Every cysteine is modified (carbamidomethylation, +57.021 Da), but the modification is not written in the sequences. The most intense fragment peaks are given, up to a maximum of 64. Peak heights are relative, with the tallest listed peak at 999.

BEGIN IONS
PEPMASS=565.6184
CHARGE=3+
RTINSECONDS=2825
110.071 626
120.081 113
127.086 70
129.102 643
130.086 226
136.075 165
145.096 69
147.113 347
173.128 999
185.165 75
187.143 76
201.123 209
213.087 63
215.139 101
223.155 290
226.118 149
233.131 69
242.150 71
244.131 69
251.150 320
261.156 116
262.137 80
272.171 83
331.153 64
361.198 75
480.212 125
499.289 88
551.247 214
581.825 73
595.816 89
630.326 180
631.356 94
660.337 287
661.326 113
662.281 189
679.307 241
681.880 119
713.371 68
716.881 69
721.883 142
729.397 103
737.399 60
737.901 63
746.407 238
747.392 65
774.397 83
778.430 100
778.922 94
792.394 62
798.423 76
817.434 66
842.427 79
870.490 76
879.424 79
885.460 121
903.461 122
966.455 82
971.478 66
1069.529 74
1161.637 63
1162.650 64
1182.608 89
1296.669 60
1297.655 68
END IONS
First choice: KLQEMVSSIQASMDK (secure)
Modified residues: none; Elemental formula: C70H123N19O25S2; Monoisotopic mass: 1693.8379 Da; Precursor error: -2.7 ppm; Intensity explained: 32%; Protein: Deubiquitinating protein VCPIP1 (Vcpip1, Q8CDG3); Residues: 1107-1121; Species: Mus musculus; Measured neutral mass: 1693.833 Da
Peak identities:
m/z 129.102: y1-H2O
m/z 130.086: y1-NH3
m/z 147.113: y1
m/z 244.131: y2-H2O
m/z 262.137: y2
m/z 331.153: y6-H2O 2+
m/z 480.212: y4
m/z 499.289: b4
m/z 551.247: y5
m/z 630.326: b5
m/z 662.281: y6-NH3
m/z 679.307: y6
m/z 729.397: b6
m/z 792.394: y7
m/z 798.423: b7-H2O
m/z 879.424: y8
m/z 903.461: b8
m/z 966.455: y9

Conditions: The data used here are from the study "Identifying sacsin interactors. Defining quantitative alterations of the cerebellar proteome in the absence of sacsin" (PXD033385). The study's record names Homo sapiens and Mus musculus. Recorded for this sample: strain: C57BL/6; material: cerebellum; genotype: wild type; extract: whole tissue lysate (8 M urea); method: Orbitrap Exploris 480. Protease used: trypsin. Ion dissociation was performed by HCD.